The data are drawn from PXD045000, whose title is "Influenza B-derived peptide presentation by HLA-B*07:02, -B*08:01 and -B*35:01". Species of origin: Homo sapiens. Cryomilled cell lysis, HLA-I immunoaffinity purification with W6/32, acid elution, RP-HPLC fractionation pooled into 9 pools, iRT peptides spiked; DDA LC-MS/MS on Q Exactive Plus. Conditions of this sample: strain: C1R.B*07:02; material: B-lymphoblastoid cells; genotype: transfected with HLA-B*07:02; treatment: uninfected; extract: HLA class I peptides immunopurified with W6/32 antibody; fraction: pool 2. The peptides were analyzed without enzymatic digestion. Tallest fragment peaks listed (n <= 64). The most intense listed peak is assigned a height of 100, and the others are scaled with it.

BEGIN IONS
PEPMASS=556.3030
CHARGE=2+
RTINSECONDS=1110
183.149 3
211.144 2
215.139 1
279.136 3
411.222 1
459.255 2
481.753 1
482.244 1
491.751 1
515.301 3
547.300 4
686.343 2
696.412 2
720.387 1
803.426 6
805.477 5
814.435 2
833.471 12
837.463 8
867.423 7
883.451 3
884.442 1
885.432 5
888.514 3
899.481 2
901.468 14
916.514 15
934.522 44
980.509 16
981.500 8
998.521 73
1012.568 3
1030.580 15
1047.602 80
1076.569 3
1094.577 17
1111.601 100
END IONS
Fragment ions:
1111.60 precursor
998.52 y8
934.52 y8-CH4SO
980.51 b8
916.51 b8-CH4SO
901.47 y7
833.47 b7
837.46 y7-CH4SO
981.50 y8-NH3
805.48 a7
547.30 precursor-H2O²⁺
183.15 a2
883.45 y7-H2O
279.14 y2
814.44 y6
696.41 b6
211.14 b2
686.34 y5
482.24 b8-NH3²⁺
215.14 y2-CH4SO
481.75 b8-H2O²⁺
720.39 PSKRNH internal
884.44 y7-NH3
Interpretation: LPSKRNHM[+15.9949]L - 99%
PTMs: oxidation on M8; Formula: C47H82N16O13S; Precursor error: -4.8 ppm; Explained intensity: 68%; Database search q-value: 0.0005; From protein: WD repeat-containing protein 11 (WDR11, Q9BZH6); Residues: 253-261; Species: Homo sapiens; Measured neutral mass: 1110.591 Da